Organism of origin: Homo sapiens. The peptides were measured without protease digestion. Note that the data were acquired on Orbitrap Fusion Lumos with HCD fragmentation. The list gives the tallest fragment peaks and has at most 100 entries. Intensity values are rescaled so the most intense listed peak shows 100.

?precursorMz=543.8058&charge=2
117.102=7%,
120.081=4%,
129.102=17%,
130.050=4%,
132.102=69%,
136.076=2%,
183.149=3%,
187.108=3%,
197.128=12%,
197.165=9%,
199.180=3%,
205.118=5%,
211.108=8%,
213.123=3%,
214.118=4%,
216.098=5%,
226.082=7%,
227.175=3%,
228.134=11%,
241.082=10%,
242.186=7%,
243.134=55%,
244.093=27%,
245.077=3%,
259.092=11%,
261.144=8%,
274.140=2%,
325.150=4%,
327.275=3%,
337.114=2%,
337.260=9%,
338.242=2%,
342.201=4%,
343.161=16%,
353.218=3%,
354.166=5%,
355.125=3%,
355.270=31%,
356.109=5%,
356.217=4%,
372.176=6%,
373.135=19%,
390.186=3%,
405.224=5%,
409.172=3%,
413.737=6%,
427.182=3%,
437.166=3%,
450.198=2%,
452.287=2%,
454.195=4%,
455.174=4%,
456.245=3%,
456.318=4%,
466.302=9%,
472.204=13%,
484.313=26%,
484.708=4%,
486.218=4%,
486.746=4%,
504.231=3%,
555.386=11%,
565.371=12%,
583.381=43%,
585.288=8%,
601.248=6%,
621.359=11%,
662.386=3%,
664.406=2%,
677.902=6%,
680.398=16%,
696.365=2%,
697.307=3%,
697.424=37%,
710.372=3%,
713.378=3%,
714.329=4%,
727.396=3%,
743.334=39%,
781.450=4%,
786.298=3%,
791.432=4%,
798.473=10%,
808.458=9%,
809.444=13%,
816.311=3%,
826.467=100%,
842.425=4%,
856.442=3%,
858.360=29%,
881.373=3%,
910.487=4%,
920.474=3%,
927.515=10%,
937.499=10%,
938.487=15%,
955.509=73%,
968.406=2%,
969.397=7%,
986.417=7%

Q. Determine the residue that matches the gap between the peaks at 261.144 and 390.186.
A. The difference is 129.042, which corresponds to glutamate (E), residue mass 129.043.

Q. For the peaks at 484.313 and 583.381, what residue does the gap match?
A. The peaks are 99.068 apart, matching valine (V) with residue mass 99.068.

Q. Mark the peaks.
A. 132.102 = y1; 199.180 = internal-LI-CO; 214.118 = internal-VN; 216.098 = internal-NE-CO; 226.082 = internal-NE-H2O; 227.175 = internal-LI; 241.082 = internal-EE-H2O; 242.186 = b2; 243.134 = y2-H2O; 244.093 = internal-NE; 259.092 = internal-EE; 261.144 = y2; 325.150 = internal-EVN-H2O; 327.275 = a3; 337.260 = b3-H2O; 338.242 = b3-NH3; 342.201 = internal-IEV; 343.161 = internal-EVN; 355.125 = internal-NEE-H2O; 355.270 = b3; 356.217 = internal-LIE; 372.176 = y3-H2O; 373.135 = internal-NEE; 390.186 = y3; 405.224 = b7-NH3++; 413.737 = b7++; 456.245 = internal-IEVN; 456.318 = a4; 466.302 = b4-H2O; 472.204 = internal-EVNE; 484.313 = b4; 486.218 = y4-H2O; 504.231 = y4; 555.386 = a5; 565.371 = b5-H2O; 583.381 = b5; 585.288 = y5-H2O; 680.398 = b6-NH3; 697.424 = b6; 714.329 = y6-H2O; 798.473 = a7; 808.458 = b7-H2O; 809.444 = b7-NH3; 826.467 = b7; 927.515 = a8; 937.499 = b8-H2O; 938.487 = b8-NH3; 955.509 = b8

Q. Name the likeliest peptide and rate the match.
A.
* KLIEVNEEL (confidence 0.99)

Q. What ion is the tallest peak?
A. The signal at m/z 826.467 is annotated b7: the first 7 residues (KLIEVNE), charge 1+.

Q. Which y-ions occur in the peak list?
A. y1, y2, y3 and y4.

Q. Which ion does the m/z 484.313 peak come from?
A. The signal at m/z 484.313 is annotated b4: the first 4 residues (KLIE), charge 1+.